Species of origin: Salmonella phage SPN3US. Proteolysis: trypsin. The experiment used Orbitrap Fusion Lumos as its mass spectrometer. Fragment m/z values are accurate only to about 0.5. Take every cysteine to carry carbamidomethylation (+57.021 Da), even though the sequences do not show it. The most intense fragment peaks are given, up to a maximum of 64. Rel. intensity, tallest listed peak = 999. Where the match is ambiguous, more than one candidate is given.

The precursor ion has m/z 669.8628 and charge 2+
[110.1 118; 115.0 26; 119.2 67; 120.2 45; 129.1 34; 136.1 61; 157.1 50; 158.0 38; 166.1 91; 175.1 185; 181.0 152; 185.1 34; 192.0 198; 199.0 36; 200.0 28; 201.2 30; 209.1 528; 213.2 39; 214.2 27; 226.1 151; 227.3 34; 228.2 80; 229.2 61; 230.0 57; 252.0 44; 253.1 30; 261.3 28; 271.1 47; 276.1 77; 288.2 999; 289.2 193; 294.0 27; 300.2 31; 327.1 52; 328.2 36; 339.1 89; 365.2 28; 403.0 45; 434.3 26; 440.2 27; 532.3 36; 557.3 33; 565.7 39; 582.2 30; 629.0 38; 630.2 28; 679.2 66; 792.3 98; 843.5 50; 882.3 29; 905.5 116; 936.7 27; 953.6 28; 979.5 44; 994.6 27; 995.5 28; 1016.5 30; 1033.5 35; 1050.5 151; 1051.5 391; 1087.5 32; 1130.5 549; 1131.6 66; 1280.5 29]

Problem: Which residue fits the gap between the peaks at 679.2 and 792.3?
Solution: The residue mass of leucine or isoleucine (L/I) is 113.1, which matches the gap of 113.1.

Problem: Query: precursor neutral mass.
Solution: Taking the proton mass 1.00728 off the m/z and then multiplying by 2 gives 1337.711 Da.

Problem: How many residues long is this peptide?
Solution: 11 residues long.

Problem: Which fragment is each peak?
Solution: 110.1 immonium H; 157.1 y1-H2O; 175.1 y1; 181.0 a2; 192.0 b2-NH3; 209.1 b2; 271.1 y2-NH3; 288.2 y2; 434.3 b4; 532.3 y4; 679.2 y5; 792.3 y6; 905.5 y7; 1016.5 y8-NH3; 1051.5 b9; 1130.5 y9; 1131.6 y9 iso1

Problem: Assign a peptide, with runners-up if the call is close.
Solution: AHPQLLFEDLR, probability 0.99

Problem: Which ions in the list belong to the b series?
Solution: b2, b4 and b9.

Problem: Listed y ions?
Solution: y1, y2, y4, y5, y6, y7 and y9.

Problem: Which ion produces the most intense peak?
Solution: The annotation at m/z 288.2 is y2, which stands for the last 2 residues (LR), charge 1+.

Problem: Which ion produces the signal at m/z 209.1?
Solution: m/z 209.1 is due to b2, that is, the first 2 residues (AH), charge 1+.